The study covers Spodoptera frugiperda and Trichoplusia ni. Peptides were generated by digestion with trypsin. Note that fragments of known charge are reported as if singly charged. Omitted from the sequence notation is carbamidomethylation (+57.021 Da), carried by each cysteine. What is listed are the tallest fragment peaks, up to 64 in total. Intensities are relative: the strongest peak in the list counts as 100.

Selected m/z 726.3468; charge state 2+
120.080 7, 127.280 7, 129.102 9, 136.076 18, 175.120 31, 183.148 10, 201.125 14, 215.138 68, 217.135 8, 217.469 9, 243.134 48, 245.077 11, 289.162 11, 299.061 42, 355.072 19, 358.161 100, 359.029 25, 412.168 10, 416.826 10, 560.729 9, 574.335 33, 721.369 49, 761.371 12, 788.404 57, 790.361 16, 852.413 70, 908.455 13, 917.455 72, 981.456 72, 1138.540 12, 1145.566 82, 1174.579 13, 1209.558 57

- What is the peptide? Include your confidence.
  LEDLEMM(+15.99)TALNR
Reliability: 0.98

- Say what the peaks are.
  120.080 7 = none, 127.280 7 = none, 129.102 9 = none, 136.076 18 = none, 175.120 31 = y1, 183.148 10 = none, 201.125 14 = none, 215.138 68 = a2, 217.135 8 = none, 217.469 9 = none, 243.134 48 = b2, 245.077 11 = internal-ED, 289.162 11 = y2, 299.061 42 = none, 355.072 19 = none, 358.161 100 = b3, 359.029 25 = none, 412.168 10 = none, 416.826 10 = none, 560.729 9 = none, 574.335 33 = y5, 721.369 49 = y6, 761.371 12 = none, 788.404 57 = none, 790.361 16 = none, 852.413 70 = y7, 908.455 13 = none, 917.455 72 = y8-CH4SO, 981.456 72 = y8, 1138.540 12 = none, 1145.566 82 = y10-CH4SO, 1174.579 13 = none, 1209.558 57 = y10

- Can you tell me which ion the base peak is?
  You are looking at b3 at m/z 358.161, which corresponds to the first 3 residues (LED), charge 1+.

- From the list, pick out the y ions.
  y1, y2, y5, y6, y7, y8 and y10.

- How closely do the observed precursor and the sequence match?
  The expected m/z is 726.3471, making the error -0.4 ppm.

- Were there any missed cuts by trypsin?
  No site was missed.